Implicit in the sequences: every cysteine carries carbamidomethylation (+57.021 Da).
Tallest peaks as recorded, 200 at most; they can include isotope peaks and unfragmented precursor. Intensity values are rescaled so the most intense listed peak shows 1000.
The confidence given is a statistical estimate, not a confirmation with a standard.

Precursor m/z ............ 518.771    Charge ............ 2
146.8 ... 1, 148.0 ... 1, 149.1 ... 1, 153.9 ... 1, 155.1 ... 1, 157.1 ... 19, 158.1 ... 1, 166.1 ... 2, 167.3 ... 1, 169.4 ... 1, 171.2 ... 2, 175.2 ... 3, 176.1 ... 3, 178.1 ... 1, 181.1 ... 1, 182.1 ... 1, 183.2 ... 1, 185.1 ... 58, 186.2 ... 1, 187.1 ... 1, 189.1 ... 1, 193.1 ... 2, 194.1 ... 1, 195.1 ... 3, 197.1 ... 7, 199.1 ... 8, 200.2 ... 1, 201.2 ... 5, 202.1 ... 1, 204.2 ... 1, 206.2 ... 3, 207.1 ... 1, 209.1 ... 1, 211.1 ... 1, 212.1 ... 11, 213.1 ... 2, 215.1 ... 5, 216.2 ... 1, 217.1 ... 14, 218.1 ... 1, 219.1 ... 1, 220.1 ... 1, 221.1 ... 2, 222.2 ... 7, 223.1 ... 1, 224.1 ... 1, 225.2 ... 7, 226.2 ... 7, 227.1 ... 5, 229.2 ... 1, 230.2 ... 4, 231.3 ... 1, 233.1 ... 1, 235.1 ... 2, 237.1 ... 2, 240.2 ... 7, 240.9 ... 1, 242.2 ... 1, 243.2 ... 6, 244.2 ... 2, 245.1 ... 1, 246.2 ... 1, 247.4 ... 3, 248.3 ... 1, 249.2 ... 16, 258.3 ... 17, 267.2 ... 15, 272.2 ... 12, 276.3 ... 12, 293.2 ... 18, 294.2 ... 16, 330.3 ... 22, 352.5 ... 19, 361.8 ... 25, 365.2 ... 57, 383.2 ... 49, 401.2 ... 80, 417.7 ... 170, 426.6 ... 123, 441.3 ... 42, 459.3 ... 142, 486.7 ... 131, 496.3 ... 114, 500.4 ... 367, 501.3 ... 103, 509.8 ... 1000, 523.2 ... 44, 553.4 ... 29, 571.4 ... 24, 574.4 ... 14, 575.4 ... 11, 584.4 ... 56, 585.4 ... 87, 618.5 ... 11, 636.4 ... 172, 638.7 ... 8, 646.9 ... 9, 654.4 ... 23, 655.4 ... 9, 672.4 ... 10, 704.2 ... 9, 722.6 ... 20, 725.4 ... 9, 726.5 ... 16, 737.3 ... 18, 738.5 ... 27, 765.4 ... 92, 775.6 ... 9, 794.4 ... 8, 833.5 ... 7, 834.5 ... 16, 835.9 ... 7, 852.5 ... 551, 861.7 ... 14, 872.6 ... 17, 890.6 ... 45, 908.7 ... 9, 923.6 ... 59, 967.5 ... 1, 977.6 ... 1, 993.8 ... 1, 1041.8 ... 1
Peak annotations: 185.1 b2; 365.2 y3; 401.2 b4; 417.7 y8-H2O++; 426.6 y8++; 496.3 b5-H2O; 509.8 precursor-H2O++; 523.2 y5; 553.4 b6-H2O; 571.4 b6; 636.4 y6; 654.4 b7-H2O; 655.4 b7-H2O M+1; 765.4 y7; 852.5 y8; 890.6 b9; 923.6 y9
Proposed peptide: LASELGTAM[Oxidation]K
Est. probability: 99%
Next best: -
Mods: oxidation on M9; Elemental formula: C43H77N11O16S; Taxon: Staphylococcus aureus; Precursor neutral mass: 1035.527 Da

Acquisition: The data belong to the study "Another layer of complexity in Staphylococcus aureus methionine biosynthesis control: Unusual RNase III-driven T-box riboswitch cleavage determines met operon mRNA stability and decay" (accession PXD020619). This one is from Staphylococcus aureus subsp. aureus str. Newman. Recorded for this sample: strain: Newman; material: cells; medium: chemically defined medium without methionine; treatment: methionine addition after methionine deprivation; dose: 10 mM methionine. The peptides result from digestion with trypsin. The fragment scans are low resolution (about ±0.5 m/z).